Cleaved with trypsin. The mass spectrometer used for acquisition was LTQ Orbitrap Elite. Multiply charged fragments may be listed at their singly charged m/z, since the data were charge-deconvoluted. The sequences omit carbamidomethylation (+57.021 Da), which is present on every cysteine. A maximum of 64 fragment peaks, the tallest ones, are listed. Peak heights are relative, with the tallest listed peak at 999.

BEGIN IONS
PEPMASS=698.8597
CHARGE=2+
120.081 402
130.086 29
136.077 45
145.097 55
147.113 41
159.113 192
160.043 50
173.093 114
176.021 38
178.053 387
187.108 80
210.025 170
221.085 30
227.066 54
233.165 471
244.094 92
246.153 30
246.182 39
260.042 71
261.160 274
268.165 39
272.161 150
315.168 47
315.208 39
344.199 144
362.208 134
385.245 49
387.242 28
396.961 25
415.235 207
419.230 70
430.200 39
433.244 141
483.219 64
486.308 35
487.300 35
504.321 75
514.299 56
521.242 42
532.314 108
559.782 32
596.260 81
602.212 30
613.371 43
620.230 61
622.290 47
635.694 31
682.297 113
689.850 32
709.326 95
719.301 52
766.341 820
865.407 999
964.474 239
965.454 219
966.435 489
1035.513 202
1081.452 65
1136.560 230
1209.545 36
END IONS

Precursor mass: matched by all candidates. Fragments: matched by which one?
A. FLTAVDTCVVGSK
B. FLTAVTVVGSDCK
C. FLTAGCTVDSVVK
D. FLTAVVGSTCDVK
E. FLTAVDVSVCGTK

Select D (FLTAVVGSTCDVK). Matched b and y ions by option: 9 for A, 9 for B, 9 for C, 14 for D and 9 for E.

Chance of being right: 0.99
Peak identities: [(120.081, "imm F"), (130.086, "y(1)-NH3"), (145.097, "internal-TA-CO"), (147.113, "y(1)"), (173.093, "internal-TA"), (233.165, "a(2)"), (246.182, "y(2)"), (261.160, "b(2)"), (272.161, "internal-TAV"), (344.199, "b(3)-H2O"), (362.208, "b(3)"), (385.245, "internal-LTAV"), (415.235, "b(4)-H2O"), (433.244, "b(4)"), (504.321, "a(5)"), (514.299, "b(5)-H2O"), (521.242, "y(4)"), (532.314, "b(5)"), (559.782, "y(11)-H2O²⁺"), (613.371, "b(6)-H2O"), (622.290, "y(5)"), (689.850, "precursor-H2O²⁺"), (709.326, "y(6)"), (766.341, "y(7)"), (865.407, "y(8)"), (964.474, "y(9)"), (1035.513, "y(10)"), (1136.560, "y(11)")]